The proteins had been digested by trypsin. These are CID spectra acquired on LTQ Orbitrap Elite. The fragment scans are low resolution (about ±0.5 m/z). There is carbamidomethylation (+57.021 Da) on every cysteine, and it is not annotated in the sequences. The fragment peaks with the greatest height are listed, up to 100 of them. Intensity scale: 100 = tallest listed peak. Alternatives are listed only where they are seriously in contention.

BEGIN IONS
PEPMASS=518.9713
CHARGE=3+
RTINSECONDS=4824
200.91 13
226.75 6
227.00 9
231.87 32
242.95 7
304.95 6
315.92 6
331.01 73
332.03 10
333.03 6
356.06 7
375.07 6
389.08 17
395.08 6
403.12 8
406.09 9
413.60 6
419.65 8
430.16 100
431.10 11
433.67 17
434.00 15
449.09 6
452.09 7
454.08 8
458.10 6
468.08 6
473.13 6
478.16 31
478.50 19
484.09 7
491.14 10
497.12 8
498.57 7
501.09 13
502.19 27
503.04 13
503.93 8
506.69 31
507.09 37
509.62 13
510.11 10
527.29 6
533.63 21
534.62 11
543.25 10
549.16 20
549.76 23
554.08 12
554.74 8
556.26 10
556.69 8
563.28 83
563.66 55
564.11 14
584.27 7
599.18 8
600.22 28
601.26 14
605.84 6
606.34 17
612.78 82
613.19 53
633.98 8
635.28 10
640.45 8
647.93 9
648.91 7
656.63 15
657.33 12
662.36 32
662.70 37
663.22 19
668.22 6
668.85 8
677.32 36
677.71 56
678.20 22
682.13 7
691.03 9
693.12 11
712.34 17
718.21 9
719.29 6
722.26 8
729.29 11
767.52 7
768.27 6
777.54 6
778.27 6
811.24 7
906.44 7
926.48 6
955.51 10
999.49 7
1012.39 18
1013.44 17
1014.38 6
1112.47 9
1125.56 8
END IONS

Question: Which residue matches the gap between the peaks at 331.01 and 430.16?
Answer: Gap: 99.15 | Match: valine (V) | Residue mass: 99.07

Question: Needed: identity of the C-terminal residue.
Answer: It is arginine (R).

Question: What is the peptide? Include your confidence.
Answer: KWVIIDAEGLVVGR (confidence 0.99)

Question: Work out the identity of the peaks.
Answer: 231.87 y2 +GR | 331.01 y3 +V | 430.16 y4 +V | 543.25 y5 +L | 600.22 y6 +G | 729.29 y7 +E | 458.10 y9++ +DA | 527.29 b4 | 413.60 b7++ +IDA | 955.51 b8 +E | 478.16 b8++ | 1012.39 b9 +G | 507.09 b9++ | 1125.56 b10 +L | 563.28 b10++ | 612.78 b11++ +V | 662.70 b12++ +V | 691.03 b13++ +G | 431.10 y4 13C | 601.26 y6 13C

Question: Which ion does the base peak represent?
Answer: The ion y4 gives the peak at m/z 430.16; it corresponds to the last 4 residues (VVGR), charge 1+.

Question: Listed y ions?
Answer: y2, y3, y4, y5, y6, y7 and y9.

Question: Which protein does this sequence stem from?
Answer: Large ribosomal subunit protein uL13 (rplM, B5ZXZ6, Rhizobium leguminosarum), residues 14 to 27 (not unique: other genes encoding it, 1).